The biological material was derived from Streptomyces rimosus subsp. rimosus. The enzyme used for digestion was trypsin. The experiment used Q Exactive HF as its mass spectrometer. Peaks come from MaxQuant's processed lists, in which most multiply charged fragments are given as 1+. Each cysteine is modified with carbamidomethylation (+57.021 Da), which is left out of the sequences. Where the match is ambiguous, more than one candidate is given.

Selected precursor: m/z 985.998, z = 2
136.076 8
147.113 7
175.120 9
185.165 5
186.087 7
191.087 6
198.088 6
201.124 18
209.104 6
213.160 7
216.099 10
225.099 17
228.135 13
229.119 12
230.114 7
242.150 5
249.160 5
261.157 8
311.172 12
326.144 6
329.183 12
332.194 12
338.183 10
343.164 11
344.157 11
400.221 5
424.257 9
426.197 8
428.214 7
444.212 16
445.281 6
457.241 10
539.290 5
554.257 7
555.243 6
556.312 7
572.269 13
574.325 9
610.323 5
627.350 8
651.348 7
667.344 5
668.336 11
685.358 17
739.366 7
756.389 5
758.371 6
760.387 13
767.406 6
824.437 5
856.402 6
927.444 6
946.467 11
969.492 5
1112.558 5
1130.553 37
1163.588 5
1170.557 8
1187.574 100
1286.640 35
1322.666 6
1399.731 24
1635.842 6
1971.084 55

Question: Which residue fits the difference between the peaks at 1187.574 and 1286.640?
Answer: A residue mass of 99.068, that of valine (V), matches the observed gap of 99.066.

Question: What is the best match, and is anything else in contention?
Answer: DINTQLVGPSWGEEIANK
P(correct): 99%
Not ruled out: none found

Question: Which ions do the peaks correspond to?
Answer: 147.113: y(1) +K, 261.157: y(2) +N, 332.194: y(3) +A, 445.281: y(4) +I, 574.325: y(5) +E, 760.387: y(7) +GE, 946.467: y(8) +W, 1130.553: y(10) +PS, 1187.574: y(11) +G, 1286.640: y(12) +V, 1399.731: y(13) +L, 229.119: b(2) +DI, 343.164: b(3) +N, 444.212: b(4) +T, 572.269: b(5) +Q, 685.358: b(6) +L, 556.312: y(5)-H2O, 1170.557: y(11)-NH3, 426.197: b(4)-H2O, 554.257: b(5)-H2O, 555.243: b(5)-NH3, 667.344: b(6)-H2O, 668.336: b(6)-NH3, 767.406: b(7)-NH3, 201.124: a(2), 185.165: int LV-CO, 186.087: int AN, 198.088: int NT-H2O, 213.160: int LV, 216.099: int NT, 228.135: int IN, 230.114: int TQ, 242.150: int QL, 311.172: int INT-H2O, 329.183: int INT, 344.157: int NTQ, 428.214: int EIAN, 457.241: int INTQ